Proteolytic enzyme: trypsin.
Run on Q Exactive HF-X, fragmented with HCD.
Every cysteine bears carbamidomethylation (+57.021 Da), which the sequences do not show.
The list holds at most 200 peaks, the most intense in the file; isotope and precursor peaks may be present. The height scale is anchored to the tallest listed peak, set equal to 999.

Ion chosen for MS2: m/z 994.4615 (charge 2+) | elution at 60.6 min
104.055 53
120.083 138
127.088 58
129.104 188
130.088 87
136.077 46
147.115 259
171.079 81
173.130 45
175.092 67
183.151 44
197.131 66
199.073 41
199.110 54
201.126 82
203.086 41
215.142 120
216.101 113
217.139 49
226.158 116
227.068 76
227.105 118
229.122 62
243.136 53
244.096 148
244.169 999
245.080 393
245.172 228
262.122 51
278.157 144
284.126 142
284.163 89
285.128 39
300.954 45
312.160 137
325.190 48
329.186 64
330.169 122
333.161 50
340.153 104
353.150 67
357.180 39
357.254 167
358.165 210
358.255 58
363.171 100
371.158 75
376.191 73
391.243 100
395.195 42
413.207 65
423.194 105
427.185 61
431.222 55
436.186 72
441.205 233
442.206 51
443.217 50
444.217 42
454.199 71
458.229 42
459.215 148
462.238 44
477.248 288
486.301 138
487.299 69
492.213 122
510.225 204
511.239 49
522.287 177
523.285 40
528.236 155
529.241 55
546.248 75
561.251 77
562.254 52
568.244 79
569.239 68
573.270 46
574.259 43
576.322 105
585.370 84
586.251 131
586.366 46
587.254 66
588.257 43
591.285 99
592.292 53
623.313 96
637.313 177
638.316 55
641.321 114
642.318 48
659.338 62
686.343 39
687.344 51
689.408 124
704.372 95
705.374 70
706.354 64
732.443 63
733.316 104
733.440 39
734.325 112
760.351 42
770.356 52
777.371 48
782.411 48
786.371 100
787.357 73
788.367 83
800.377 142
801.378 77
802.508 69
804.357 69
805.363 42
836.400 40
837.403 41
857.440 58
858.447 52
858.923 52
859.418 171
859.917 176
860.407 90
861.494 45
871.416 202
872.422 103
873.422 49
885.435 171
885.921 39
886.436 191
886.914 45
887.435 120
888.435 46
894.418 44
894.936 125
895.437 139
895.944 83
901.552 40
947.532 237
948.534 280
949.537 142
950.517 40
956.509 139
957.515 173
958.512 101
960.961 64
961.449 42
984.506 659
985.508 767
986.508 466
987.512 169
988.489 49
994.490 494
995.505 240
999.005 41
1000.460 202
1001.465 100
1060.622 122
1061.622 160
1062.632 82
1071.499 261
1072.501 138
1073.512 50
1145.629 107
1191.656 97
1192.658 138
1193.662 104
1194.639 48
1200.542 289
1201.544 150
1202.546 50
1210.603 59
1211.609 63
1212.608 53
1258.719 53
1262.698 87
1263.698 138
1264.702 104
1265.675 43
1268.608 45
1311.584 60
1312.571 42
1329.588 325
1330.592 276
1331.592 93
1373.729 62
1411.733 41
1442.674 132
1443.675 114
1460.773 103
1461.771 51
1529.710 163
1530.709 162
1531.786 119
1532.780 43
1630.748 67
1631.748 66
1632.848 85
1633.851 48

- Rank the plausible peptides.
  EDLTSLEEAEAYDMLMK
Conf.: almost certain

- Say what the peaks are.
  104.055 imm(M), 129.104 y1-H2O+, 130.088 y1-NH3+, 136.077 imm(Y), 147.115 y1+, 227.068 b2-H2O+, 245.080 b2+, 278.157 y2+, 330.169 a3+, 340.153 b3-H2O+, 358.165 b3+, 391.243 y3+, 431.222 a4+, 441.205 b4-H2O+, 442.206 b4-H2O+ 13C, 443.217 int LEEA, 459.215 b4+, 522.287 y4+, 528.236 b5-H2O+, 529.241 b5-H2O+ 13C, 546.248 b5+, 637.313 y5+, 638.316 y5+ 13C, 641.321 b6-H2O+, 659.338 b6+, 800.377 y6+, 801.378 y6+ 13C, 871.416 y7+, 872.422 y7+ 13C, 873.422 y7+ 13C2, 1000.460 y8+, 1001.465 y8+ 13C, 1071.499 y9+, 1072.501 y9+ 13C, 1073.512 y9+ 13C2, 1200.542 y10+, 1201.544 y10+ 13C, 1202.546 y10+ 13C2, 1311.584 y11-H2O+, 1312.571 y11-NH3+, 1329.588 y11+, 1330.592 y11+ 13C, 1331.592 y11+ 13C2, 1442.674 y12+, 1443.675 y12+ 13C, 1529.710 y13+, 1530.709 y13+ 13C, 1630.748 y14+, 1631.748 y14+ 13C
Probable co-eluting peptide: AMSDRPQVVPEGSTNFAMISQFVEIPK (3+, m/z 993.51): 203.086 b2+, 244.169 y2+, 357.254 y3+, 486.301 y4+, 561.251 b5+, 585.370 y5+, 732.443 y6+, 786.371 b7+, 885.435 b8+, 947.532 y8+, 984.506 b9+, 1060.622 y9+, 1191.656 y10+, 1210.603 b11+, 1262.698 y11+